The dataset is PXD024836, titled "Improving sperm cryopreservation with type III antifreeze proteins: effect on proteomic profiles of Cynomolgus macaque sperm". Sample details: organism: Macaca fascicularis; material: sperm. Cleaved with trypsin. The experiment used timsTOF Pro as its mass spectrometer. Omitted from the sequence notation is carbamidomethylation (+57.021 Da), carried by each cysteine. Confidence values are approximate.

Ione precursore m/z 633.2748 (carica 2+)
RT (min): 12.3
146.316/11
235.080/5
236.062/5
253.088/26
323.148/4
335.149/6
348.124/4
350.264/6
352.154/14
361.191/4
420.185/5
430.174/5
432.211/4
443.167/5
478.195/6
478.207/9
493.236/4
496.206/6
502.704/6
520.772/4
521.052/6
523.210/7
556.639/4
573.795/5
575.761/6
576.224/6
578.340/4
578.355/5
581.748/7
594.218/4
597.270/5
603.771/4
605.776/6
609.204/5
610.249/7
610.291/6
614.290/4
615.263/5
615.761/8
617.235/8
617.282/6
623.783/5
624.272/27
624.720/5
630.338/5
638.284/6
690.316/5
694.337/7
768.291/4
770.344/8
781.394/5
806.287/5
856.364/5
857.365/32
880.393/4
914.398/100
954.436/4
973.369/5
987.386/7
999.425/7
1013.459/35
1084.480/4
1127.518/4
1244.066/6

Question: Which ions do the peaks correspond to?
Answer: 770.344 [y6]; 914.398 [y8]; 1013.459 [y9]; 575.761 [y10++]; 253.088 [b2]; 352.154 [b3]; 496.206 [b5]; 502.704 [b9++]; 420.185 [y7-H2O++]; 235.080 [b2-H2O]; 478.207 [b5-H2O]; 857.365 [b8-H2O]; 624.272 [prec-H2O++]

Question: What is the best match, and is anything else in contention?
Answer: DHVGSFMTESR
How sure: confident, 99%